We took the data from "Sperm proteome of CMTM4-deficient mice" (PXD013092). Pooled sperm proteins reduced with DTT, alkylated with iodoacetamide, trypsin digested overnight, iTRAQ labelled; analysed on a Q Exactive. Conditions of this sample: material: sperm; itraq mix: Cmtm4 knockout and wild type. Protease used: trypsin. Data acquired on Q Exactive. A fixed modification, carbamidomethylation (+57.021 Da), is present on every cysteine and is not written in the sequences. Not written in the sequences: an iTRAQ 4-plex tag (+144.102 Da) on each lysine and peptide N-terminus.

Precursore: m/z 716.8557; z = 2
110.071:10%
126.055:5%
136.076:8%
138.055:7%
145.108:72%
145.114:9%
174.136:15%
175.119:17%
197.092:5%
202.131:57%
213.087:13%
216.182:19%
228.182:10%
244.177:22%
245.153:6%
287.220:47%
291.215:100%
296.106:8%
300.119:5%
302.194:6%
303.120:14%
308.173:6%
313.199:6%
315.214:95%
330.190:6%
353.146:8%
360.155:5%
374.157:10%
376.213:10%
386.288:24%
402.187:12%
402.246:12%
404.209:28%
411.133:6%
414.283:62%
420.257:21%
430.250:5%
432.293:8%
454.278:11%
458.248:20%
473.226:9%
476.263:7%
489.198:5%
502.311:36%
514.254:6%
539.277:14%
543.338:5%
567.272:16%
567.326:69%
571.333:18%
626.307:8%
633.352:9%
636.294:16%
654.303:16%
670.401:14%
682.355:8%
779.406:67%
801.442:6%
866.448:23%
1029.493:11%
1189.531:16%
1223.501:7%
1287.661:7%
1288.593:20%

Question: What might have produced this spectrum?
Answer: VCYSPDFEK
Probability correct: 0.99
Runners-up: none

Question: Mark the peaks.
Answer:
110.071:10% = ?
126.055:5% = ?
136.076:8% = imm. Y
138.055:7% = ?
145.108:72% = cleaved tag
145.114:9% = ?
174.136:15% = ?
175.119:17% = ?
197.092:5% = ?
202.131:57% = ?
213.087:13% = ?
216.182:19% = a1
228.182:10% = ?
244.177:22% = b1
245.153:6% = ?
287.220:47% = ?
291.215:100% = y1
296.106:8% = ?
300.119:5% = internal-SPD
302.194:6% = ?
303.120:14% = ?
308.173:6% = ?
313.199:6% = ?
315.214:95% = ?
330.190:6% = ?
353.146:8% = ?
360.155:5% = internal-PDF
374.157:10% = ?
376.213:10% = a2
386.288:24% = ?
402.187:12% = ?
402.246:12% = y2-H2O
404.209:28% = b2
411.133:6% = internal-CYS
414.283:62% = ?
420.257:21% = y2
430.250:5% = ?
432.293:8% = ?
454.278:11% = ?
458.248:20% = ?
473.226:9% = ?
476.263:7% = ?
489.198:5% = internal-PDFE
502.311:36% = ?
514.254:6% = ?
539.277:14% = a3
543.338:5% = ?
567.272:16% = b3
567.326:69% = y3
571.333:18% = ?
626.307:8% = a4
633.352:9% = ?
636.294:16% = b4-H2O
654.303:16% = b4
670.401:14% = ?
682.355:8% = y4
779.406:67% = y5
801.442:6% = ?
866.448:23% = ?
1029.493:11% = y7
1189.531:16% = y8
1223.501:7% = ?
1287.661:7% = ?
1288.593:20% = ?